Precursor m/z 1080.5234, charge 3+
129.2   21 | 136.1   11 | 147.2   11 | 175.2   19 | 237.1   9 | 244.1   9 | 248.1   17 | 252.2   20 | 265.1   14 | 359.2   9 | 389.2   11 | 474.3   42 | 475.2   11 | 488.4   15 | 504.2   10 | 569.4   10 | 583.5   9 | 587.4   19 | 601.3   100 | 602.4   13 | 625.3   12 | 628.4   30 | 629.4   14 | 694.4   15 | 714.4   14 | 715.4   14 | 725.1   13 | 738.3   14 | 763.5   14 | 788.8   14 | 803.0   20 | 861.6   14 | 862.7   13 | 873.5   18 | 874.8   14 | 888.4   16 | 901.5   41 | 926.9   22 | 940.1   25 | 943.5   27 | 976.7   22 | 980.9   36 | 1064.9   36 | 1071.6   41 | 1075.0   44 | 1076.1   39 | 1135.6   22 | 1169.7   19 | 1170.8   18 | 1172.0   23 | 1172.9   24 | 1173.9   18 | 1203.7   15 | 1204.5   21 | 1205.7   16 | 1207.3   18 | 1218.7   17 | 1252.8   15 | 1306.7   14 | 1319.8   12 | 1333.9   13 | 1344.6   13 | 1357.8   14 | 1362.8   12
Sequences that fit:
1. NHHVHLYPWSSFDGAEASNFDIKLPETK (very high)
Modified residues: none
Molecular formula: C148H211N39O44
Precursor error: +0.4 ppm
Bonds covered: 13 of 27
Source protein: Serine/threonine-protein kinase MRCK beta (Cdc42bpb, Q7TT50)
Protein positions: 1301-1328
Taxon: Mus musculus
Observed mass: 3238.548 Da
What each peak is: {"147.2": "y1", "248.1": "y2", "474.3": "y4", "587.4": "y5", "715.4": "y6", "943.5": "y8", "1362.8": "y12", "628.4": "y17(3+)", "252.2": "b2", "389.2": "b3", "625.3": "b5", "738.3": "b6", "901.5": "b7", "129.2": "y1-H2O", "359.2": "y3-H2O", "569.4": "y5-H2O", "873.5": "a7", "136.1": "immonium Y", "475.2": "y4 M+1"}

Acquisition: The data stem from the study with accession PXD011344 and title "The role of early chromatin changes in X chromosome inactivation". organism=Mus musculus. The sample: strain: TX1072 female embryonic stem cell line or derived clone; material: embryonic stem cell nuclear extract; extract: anti-FLAG immunoprecipitation, on-bead digest. For digestion, trypsin was used. Acquired on Orbitrap Fusion with HCD. Low-resolution MS/MS; allow 0.5 m/z on fragment masses.